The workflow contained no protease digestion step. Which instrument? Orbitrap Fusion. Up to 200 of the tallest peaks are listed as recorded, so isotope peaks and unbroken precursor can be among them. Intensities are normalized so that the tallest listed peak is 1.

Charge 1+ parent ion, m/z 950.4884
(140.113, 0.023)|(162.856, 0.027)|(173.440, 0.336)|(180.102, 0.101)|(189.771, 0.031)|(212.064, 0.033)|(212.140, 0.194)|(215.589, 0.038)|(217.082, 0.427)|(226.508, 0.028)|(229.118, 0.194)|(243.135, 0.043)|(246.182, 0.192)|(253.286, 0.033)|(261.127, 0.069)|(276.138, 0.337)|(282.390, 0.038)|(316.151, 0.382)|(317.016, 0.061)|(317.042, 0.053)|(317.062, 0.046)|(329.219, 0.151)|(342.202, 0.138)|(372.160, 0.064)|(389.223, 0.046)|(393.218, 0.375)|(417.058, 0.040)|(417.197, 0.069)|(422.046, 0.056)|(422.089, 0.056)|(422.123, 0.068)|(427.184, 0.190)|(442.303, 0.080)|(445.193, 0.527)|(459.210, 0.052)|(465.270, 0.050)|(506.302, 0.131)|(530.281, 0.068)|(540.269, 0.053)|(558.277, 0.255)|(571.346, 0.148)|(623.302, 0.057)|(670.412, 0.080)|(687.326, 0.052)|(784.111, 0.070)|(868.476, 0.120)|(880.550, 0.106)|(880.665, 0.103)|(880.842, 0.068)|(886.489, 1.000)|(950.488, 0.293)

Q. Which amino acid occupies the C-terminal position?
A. V = valine.

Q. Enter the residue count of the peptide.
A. Peptide length = 8 residues.

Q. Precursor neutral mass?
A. In daltons, 949.481, from (m/z − 1.00728) × 1.

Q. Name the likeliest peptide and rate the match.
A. SEVELM[+15.9949]KV
Confidence: high, 99%
Not ruled out: none in contention

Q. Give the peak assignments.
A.
- 246.182: y_2
- 393.218: y_3
- 506.302: y_4
- 217.082: b_2
- 316.151: b_3
- 445.193: b_4
- 558.277: b_5
- 329.219: y_3-CH4SO
- 442.303: y_4-CH4SO
- 571.346: y_5-CH4SO
- 670.412: y_6-CH4SO
- 427.184: b_4-H2O
- 540.269: b_5-H2O
- 417.197: a_4
- 530.281: a_5
- 886.489: precursor-CH4SO
- 950.488: precursor
- 342.202: VEL internal
- 389.223: LM[+15.9949]K internal

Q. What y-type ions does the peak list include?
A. y2, y3 and y4.